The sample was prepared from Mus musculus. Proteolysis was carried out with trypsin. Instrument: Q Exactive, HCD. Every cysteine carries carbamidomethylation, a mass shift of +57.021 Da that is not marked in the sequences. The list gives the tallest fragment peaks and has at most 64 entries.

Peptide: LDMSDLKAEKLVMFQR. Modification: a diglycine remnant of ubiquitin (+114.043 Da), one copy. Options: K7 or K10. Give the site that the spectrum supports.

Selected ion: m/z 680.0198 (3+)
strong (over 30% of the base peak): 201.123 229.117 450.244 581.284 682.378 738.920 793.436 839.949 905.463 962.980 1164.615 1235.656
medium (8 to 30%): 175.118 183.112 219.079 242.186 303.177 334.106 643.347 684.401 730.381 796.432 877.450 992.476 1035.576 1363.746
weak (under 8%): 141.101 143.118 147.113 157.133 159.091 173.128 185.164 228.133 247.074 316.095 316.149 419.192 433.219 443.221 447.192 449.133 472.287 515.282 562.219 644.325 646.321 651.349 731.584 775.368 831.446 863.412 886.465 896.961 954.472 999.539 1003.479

y(7) at 1035.576, y(8) at 1164.615 and y(9) at 1235.656 can be matched with the modification on K10, but not with it on K7. Answer: K10 (LDMSDLKAEK(+114.04)LVMFQR).

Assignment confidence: 99%
Labelled peaks: 581.284 = y(4), 1235.656 = y(9), 229.117 = b(2), 962.980 = y(15)²⁺, 905.463 = y(14)²⁺, 839.949 = y(13)²⁺, 201.123 = a(2), 450.244 = y(3), 793.436 = y(6), 738.920 = y(11)²⁺, 682.378 = y(10)²⁺, 1164.615 = y(8), 334.106 = int DMS, 175.118 = y(1), 1035.576 = y(7), 219.079 = int MS, 796.432 = y(12)²⁺, 303.177 = y(2), 242.186 = int LK, 1363.746 = y(10), 954.472 = y(15)-NH3²⁺, 1003.479 = b(9), 447.192 = b(4), 247.074 = int DM, 896.961 = y(14)-NH3²⁺, 562.219 = b(5), 316.095 = int DMS-H2O, 419.192 = a(4), 449.133 = int DMSD, 443.221 = int AEK(+114.04), 316.149 = int SDL, 433.219 = y(3)-NH3